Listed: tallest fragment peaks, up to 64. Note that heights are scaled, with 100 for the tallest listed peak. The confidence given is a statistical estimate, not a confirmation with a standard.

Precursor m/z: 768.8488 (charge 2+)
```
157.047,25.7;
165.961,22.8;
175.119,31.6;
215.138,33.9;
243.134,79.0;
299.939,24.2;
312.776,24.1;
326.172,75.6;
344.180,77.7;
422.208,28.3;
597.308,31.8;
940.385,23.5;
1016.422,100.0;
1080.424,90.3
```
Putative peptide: LETLPEEMGDM[Oxidation]QK (confidence 80%); alternatively LETLPEEM[Oxidation]GDMQK (confidence 10%)
The fragments leave the site open.
Taxon: Homo sapiens
What each peak is (best match):
1080.424	y9
243.134	b2
344.180	b3
326.172	b3-H2O
215.138	a2
422.208	y3

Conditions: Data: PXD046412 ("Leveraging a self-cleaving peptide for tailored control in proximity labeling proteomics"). Taxon: Homo sapiens. The sample: material: cells; extract: streptavidin pull-down of biotinylated proteins. The sample was digested using trypsin. Which instrument? Q Exactive HF. The software merged each recognised isotope cluster into one peak at charge 1.